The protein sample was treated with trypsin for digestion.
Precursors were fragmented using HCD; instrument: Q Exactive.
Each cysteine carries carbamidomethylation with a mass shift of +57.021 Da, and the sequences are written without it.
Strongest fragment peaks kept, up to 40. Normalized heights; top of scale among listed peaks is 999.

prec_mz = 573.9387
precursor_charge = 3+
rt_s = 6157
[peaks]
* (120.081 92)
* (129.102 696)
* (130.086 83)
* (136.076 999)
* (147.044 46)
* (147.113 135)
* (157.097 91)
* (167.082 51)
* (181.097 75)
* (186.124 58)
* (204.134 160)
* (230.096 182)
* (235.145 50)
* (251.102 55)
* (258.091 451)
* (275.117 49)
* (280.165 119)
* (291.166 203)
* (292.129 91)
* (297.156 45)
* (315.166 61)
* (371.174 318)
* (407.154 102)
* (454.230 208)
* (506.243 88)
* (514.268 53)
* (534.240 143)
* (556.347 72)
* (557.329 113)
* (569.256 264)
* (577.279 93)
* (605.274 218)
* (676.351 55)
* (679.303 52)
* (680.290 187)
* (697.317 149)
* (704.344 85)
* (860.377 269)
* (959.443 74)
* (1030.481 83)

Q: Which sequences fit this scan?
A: GVPCLYAVYQDYSGK, 99%

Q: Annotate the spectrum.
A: 147.113 y1; 204.134 y2; 291.166 y3; 454.230 y4; 569.256 y5; 697.317 y6; 860.377 y7; 959.443 y8; 1030.481 y9; 157.097 b2; 130.086 y1-NH3; 186.124 y2-H2O; 679.303 y6-H2O; 680.290 y6-NH3; 129.102 a2; 230.096 internal PC-CO; 251.102 internal YS; 258.091 internal PC; 292.129 internal YQ; 371.174 internal PCL; 407.154 internal YQD; 534.240 internal PCLY; 605.274 internal PCLYA; 704.344 internal PCLYAV; 136.076 Y immonium

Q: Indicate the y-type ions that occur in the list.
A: y1, y2, y3, y4, y5, y6, y7, y8 and y9.

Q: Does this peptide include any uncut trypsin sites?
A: The peptide contains none.

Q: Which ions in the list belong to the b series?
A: b2.

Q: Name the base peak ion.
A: m/z 136.076 corresponds to Y immonium, i.e. the immonium ion of tyrosine.